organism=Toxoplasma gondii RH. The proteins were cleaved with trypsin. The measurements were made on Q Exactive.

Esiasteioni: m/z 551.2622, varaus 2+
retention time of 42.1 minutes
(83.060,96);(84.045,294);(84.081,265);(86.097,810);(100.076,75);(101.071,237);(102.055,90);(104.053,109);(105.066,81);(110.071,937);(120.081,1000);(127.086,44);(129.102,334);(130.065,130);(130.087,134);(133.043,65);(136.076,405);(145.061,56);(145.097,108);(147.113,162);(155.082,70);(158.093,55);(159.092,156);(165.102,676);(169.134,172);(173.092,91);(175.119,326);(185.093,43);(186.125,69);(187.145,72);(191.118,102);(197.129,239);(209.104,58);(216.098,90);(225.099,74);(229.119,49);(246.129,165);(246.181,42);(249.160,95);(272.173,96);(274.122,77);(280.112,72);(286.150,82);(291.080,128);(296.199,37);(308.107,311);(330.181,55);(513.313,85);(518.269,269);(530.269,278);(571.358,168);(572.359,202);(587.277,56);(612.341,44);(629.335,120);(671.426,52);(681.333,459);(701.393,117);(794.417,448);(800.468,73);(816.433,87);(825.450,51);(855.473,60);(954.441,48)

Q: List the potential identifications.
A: {"FC(cam)LYSQQR": "very strong"}

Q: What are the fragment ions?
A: 175.119 [y1]; 518.269 [y4]; 681.333 [y5]; 794.417 [y6]; 954.441 [y7]; 308.107 [b2]; 158.093 [y1-NH3]; 286.150 [y2-NH3]; 280.112 [a2]; 84.045 [imm Q-NH3]; 86.097 [imm L/I]; 101.071 [imm Q]; 120.081 [imm F]; 133.043 [imm C(cam)]; 136.076 [imm Y]

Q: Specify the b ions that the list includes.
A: b2.

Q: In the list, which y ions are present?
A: y1, y4, y5, y6 and y7.